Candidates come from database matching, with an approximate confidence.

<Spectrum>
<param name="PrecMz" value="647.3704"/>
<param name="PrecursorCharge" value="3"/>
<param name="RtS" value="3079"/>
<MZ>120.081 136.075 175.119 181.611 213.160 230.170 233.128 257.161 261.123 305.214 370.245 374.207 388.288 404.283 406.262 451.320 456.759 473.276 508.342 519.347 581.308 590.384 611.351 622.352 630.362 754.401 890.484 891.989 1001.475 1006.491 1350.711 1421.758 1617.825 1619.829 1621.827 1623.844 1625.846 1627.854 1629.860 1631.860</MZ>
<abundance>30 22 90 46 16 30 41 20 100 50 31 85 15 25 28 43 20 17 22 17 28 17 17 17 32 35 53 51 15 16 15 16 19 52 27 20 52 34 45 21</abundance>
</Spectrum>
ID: (tmtpro)-TLAFTSVDLTNK(tmtpro) with a sodium ion in place of a proton (+21.982 Da); the site is not settled
Chance of being right: 40%
Observed mass: 1939.089 Da
Annotated peaks: imm. F = 120.081; whole tag = 305.214; b1 = 406.262; y1 = 451.320; b2 = 519.347; b3 = 590.384; y9 = 1350.711; y10 = 1421.758

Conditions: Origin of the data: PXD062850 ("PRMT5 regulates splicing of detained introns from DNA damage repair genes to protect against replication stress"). organism=Homo sapiens. Sample conditions: material: Merkel cell carcinoma cells. Cleavage enzyme: trypsin. Fragmentation by HCD; spectra measured on Orbitrap Eclipse.